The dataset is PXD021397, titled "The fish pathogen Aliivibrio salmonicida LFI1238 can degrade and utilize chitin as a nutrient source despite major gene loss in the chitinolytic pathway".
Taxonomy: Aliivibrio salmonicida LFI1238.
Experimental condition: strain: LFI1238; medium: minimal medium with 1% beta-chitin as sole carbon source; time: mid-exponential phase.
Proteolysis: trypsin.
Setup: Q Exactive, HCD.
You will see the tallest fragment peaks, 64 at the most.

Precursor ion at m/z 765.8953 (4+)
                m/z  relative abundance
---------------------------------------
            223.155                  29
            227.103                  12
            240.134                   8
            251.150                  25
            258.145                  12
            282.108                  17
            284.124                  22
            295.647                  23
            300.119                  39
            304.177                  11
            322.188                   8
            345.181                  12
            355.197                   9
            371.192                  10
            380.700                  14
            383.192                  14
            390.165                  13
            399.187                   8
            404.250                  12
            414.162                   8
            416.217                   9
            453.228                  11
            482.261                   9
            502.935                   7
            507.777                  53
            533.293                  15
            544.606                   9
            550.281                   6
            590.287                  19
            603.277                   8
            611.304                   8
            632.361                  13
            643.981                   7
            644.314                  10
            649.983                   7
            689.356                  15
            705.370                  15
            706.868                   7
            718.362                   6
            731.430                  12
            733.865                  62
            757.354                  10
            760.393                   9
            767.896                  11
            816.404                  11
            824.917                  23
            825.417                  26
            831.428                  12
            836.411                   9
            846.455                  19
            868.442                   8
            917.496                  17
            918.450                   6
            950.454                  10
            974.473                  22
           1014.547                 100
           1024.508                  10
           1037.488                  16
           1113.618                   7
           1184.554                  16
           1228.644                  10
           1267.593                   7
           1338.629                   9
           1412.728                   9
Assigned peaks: y3 404.250 | y4 533.293 | y5 632.361 | y6 731.430 | y7 846.455 | y8 917.496 | y9 1014.547 | y9++ 507.777 | y10 1113.618 | y11 1228.644 | y13 1412.728 | y13++ 706.868 | b2 251.150 | b3 322.188 | b4 453.228 | b5 590.287 | b5++ 295.647 | b6 689.356 | b6++ 345.181 | b7 760.393 | b7++ 380.700 | b8 831.428 | b8++ 416.217 | b13++ 718.362 | b14++ 767.896 | b15++ 824.917 | b15+++ 550.281 | b18++ 974.473 | b18+++ 649.983 | y2-H2O 258.145 | b3-H2O 304.177 | b15-NH3++ 816.404 | a2 223.155 | int PE 227.103 | int PSD-H2O 282.108 | int PAD 284.124 | int PSD 300.119 | int KPE 355.197 | int DVPA 383.192 | int PEY 390.165 | int PSDV 399.187 | int NPSD 414.162 | int PADVV 482.261 | int PEYVN 603.277 | int PADVVE 611.304 | b15++ 13C 825.417
Match: HIAMHVAASKPEYVNPSDVPADVVEKEK
ID confidence: 0.99
PTMs: none
Precursor error: +4.4 ppm
Share of listed intensity explained: 77%
Cleavages seen: 19 of 27
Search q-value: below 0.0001
Protein: Elongation factor Ts (tsf, B6EK56)
Location: 167-194
Protein's organism: Aliivibrio salmonicida
Observed mass: 3059.552 Da
Residues the ladder does not order: H1-I2, S9-Y13, P16-S17, K26-K28
Another precursor seems to contribute: KAM(+15.99)FSNMAC(+57.02)SLVR (2+), giving y6 705.370 | y7 836.411 | y8 950.454 | y9 1037.488 | y10 1184.554